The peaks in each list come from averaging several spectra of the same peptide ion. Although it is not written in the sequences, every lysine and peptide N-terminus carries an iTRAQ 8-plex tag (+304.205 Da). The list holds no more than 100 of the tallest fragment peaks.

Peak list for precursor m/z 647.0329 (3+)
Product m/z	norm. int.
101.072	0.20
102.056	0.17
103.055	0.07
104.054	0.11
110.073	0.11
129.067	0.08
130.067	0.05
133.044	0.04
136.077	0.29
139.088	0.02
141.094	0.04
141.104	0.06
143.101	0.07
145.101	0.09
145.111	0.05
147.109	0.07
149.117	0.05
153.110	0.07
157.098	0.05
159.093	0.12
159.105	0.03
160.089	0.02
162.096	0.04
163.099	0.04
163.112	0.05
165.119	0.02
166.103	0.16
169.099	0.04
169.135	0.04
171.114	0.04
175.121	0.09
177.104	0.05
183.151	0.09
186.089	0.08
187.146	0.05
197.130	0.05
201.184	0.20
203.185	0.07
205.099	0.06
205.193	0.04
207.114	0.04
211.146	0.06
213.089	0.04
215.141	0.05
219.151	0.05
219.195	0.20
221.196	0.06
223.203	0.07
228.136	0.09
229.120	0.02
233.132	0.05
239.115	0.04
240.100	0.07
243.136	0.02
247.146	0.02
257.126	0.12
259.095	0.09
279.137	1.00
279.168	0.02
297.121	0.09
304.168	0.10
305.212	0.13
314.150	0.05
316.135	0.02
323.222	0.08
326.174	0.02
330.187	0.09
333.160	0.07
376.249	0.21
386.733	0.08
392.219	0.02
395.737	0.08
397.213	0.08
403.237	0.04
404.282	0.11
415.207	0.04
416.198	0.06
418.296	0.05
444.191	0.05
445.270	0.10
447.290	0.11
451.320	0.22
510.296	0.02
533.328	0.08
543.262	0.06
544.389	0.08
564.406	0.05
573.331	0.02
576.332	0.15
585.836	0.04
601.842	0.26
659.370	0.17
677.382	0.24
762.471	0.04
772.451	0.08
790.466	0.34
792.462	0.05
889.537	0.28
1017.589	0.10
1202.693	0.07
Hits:
- AAETLVQQGFVVLPY (prob. 99%)
Chemical formula: C84[13C]7H143N20[15N]O25
Calculated monoisotopic mass: 1938.0769 Da
Bond coverage: 10 of 14
Source protein: Thiazole synthase (thiG, P30139)
Residues: 115-129
Taxon: Escherichia coli
Peaks accounted for: 279.137 y2, 392.219 y3, 376.249 b1, 447.290 b2, 576.332 b3, 677.382 b4, 790.466 b5, 889.537 b6, 1017.589 b7, 1202.693 b9, 659.370 b4-H2O, 772.451 b5-H2O, 762.471 a5, 304.168 GFV internal, 314.150 QQG internal, 333.160 QGF internal, 403.237 GFVV internal, 101.072 imm. Q, 102.056 imm. E, 136.077 imm. Y, 305.212 intact tag

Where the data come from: Species of origin: Escherichia coli. Fragmentation: HCD.